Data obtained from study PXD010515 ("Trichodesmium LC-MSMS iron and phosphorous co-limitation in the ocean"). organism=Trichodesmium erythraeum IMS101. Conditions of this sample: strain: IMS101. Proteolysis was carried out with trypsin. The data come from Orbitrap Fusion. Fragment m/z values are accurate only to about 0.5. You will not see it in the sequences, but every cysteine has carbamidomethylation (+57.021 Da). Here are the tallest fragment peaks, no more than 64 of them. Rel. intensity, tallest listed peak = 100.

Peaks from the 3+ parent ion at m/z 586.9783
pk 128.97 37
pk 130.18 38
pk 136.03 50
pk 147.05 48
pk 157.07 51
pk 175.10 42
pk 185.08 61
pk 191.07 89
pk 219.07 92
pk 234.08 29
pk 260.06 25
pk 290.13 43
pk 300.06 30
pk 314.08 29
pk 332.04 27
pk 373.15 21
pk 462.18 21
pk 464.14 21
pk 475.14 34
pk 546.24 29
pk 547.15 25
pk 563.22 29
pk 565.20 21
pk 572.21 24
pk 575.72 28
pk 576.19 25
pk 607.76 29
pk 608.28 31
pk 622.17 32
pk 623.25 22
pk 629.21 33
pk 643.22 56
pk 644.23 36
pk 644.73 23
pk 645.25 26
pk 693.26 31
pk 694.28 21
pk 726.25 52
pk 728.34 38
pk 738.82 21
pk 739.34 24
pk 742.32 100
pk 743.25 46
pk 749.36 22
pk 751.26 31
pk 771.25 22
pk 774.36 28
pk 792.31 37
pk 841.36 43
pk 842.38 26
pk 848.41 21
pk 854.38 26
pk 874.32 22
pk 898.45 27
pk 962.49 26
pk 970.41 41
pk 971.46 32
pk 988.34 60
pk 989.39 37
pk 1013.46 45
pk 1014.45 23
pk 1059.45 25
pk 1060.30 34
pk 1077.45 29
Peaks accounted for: 219.07: b2, 191.07: a2, 643.22: y13++ or b13++, 147.05: y1, 290.13: b3, 792.31: y8, 475.14: y5, 608.28: y12++, 693.26: y7, 314.08: y3-NH3, 546.24: y6, 1077.45: y11, 774.36: y8-H2O, 962.49: y10, 854.38: b9, 260.06: y2, 1059.45: y11-H2O, 771.25: y16++
What it could be: {"FAALAAHDGIVM[+15.9949]ASGALK": "firm, 99%"}
Molecular formula: C78H127N21O23S
Calculated mass: 1757.9134 Da
Precursor error: -0.2 ppm
Source protein: Fumarate hydratase class II (fumC, Q116C7)
Residues: 270-287